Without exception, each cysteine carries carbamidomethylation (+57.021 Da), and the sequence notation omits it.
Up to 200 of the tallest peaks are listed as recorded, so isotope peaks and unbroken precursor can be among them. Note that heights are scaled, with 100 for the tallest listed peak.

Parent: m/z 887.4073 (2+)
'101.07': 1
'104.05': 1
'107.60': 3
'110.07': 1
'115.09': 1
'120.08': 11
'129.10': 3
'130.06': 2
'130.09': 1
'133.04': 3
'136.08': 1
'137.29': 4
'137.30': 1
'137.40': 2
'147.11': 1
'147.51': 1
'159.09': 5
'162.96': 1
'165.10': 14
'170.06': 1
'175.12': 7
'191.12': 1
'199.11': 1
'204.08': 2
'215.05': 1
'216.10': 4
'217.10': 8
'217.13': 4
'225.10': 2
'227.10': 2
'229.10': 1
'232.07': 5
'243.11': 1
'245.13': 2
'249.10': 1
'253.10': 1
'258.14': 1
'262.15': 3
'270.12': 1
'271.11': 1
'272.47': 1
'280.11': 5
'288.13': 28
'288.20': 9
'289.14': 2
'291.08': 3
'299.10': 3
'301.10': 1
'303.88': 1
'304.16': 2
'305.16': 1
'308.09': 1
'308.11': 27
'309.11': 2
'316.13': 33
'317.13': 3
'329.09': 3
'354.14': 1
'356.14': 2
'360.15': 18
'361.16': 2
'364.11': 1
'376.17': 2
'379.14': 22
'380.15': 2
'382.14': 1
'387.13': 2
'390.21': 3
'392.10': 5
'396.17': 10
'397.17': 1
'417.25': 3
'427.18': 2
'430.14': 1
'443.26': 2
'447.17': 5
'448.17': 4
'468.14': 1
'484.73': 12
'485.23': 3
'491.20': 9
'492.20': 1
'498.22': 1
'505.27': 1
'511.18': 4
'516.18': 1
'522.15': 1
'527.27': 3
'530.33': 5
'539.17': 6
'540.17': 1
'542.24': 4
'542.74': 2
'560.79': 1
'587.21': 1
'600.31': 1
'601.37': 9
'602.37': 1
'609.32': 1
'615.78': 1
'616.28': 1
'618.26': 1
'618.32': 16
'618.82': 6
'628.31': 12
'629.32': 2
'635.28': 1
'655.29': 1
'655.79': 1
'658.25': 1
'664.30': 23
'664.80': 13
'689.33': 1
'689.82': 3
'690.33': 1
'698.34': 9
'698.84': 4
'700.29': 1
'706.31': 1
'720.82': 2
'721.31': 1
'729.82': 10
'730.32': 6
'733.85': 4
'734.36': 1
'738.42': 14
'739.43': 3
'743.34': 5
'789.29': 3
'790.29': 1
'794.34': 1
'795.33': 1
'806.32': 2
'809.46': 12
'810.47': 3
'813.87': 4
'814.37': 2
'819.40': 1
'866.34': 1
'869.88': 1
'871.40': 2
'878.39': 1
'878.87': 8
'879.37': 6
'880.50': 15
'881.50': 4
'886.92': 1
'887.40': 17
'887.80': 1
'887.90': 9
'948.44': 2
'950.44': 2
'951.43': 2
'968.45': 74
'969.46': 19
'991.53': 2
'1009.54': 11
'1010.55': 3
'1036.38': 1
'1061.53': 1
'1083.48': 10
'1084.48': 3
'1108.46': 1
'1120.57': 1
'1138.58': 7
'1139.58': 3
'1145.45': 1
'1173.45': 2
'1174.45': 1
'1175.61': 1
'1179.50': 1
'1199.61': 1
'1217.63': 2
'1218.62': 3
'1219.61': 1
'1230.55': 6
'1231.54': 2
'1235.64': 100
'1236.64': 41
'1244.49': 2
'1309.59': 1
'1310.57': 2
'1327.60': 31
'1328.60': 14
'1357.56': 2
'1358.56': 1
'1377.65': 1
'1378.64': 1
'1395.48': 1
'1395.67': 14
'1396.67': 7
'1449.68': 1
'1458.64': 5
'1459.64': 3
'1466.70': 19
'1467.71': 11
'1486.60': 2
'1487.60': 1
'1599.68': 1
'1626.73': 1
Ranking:
* FCACPEEAAHALELR (99%)
Mods: only the fixed ones | Explained intensity: 49% | Protein: Serine--tRNA ligase, mitochondrial (SARS2, Q9NP81) | Protein positions: 63-77 | Organism: Homo sapiens | Observed mass: 1772.800 Da | Order not fixed by the main ion series: none
Fragment matches:
* 110.07 = H immonium
* 120.08 = F immonium
* 133.04 = C(cam) immonium
* 175.12 = y1
* 199.11 = internal PE-CO
* 204.08 = internal CA-CO
* 227.10 = internal PE
* 232.07 = internal CA
* 280.11 = a2
* 288.20 = y2
* 308.11 = b2
* 309.11 = b2 13C
* 356.14 = internal PEE
* 379.14 = b3
* 380.15 = b3 13C
* 387.13 = internal CPE
* 392.10 = internal CAC
* 417.25 = y3
* 427.18 = internal PEEA
* 498.22 = internal PEEAA
* 505.27 = y9^2
* 511.18 = a4
* 516.18 = internal CPEE
* 530.33 = y4
* 539.17 = b4
* 540.17 = b4 13C
* 560.79 = y10-H2O^2
* 601.37 = y5
* 602.37 = y5 13C
* 609.32 = y11-H2O^2
* 618.32 = y11^2
* 618.82 = y11^2 13C
* 635.28 = internal PEEAAH
* 689.33 = y12-H2O^2
* 689.82 = y12-NH3^2
* 690.33 = y12-NH3^2 13C
* 698.34 = y12^2
* 698.84 = y12^2 13C
* 733.85 = y13^2
* 734.36 = y13^2 13C
* 738.42 = y6
* 739.43 = y6 13C
* 809.46 = y7
* 810.47 = y7 13C
* 813.87 = y14^2
* 814.37 = y14^2 13C
* 878.39 = precursor-H2O^2
* 880.50 = y8
* 881.50 = y8 13C
* 887.40 = precursor^2
* 887.90 = precursor^2 13C
* 991.53 = y9-H2O
* 1009.54 = y9
* 1010.55 = y9 13C
* 1036.38 = b9
* 1120.57 = y10-H2O
* 1138.58 = y10
* 1139.58 = y10 13C
* 1145.45 = a10
* 1173.45 = b10
* 1174.45 = b10 13C
* 1217.63 = y11-H2O
* 1218.62 = y11-NH3
* 1235.64 = y11
* 1236.64 = y11 13C
* 1244.49 = b11
* 1357.56 = b12
* 1358.56 = b12 13C
* 1377.65 = y12-H2O
* 1378.64 = y12-NH3
* 1395.67 = y12
* 1396.67 = y12 13C
* 1449.68 = y13-NH3
* 1466.70 = y13
* 1467.71 = y13 13C
* 1486.60 = b13
* 1487.60 = b13 13C
* 1599.68 = b14
* 1626.73 = y14

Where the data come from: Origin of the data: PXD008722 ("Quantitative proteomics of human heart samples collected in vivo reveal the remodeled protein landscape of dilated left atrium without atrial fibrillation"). The material is from Homo sapiens. The sample: material: right atrium biopsy; clinical group: mitral valve regurgitation; fraction: 9. The digestion used trypsin. Fragmentation: HCD; instrument: Q Exactive.